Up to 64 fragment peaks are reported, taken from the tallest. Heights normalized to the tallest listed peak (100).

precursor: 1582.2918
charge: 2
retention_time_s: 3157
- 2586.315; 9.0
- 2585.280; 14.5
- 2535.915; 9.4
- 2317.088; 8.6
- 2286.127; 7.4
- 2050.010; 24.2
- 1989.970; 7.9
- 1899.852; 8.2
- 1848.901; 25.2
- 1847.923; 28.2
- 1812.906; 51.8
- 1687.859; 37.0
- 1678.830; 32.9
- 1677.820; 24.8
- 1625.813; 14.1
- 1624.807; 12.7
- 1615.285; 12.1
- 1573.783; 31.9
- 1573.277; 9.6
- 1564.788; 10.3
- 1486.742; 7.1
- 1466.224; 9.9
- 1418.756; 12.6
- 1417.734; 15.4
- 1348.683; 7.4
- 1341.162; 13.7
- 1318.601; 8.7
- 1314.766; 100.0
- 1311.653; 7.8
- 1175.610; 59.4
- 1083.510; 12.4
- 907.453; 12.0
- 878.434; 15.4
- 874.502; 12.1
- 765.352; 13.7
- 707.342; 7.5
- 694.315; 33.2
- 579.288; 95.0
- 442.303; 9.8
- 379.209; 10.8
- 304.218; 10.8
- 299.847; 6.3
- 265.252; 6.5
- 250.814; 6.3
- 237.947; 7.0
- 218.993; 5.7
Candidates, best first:
  VVGIDLGTTNSC[Carbamidomethyl]VAVMEGGKPTVIAN[Deamidated]AEGFR - 90%
Formula: C135H223N37O46S2; Calculated monoisotopic mass: 3162.5689 Da; Intensity explained: 45%; Protein's organism: Synechocystis sp.; Observed mass: 3162.569 Da; Order taken from the database: V1-V13, A14-V15, M16-E17, G18-K20, P21-V23, A27-E28, G29-R31
Labelled peaks: y3 at 379.21; y5 at 579.29; y6 at 694.32; y7 at 765.35; y8 at 878.43; y11 at 1175.61; y14 at 1417.73; b15 at 1486.74; p-H2O++ at 1573.28; p-NH3++ at 1573.78; y16 at 1677.82; y16 isotope at 1678.83; y18 at 1847.92; b23 at 2286.13; b26 at 2585.28

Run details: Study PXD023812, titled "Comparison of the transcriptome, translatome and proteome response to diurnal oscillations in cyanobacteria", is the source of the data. Material from Synechocystis sp. PCC 6803 substr. GT-I was analysed. Sample conditions: strain: PCC 6803 substrain GT-I; material: cells; medium: BG-11; setting: turbidostat photobioreactor, artificial day-night light regime, 7% CO2. The protease used was trypsin. Acquired on Q Exactive HF with HCD.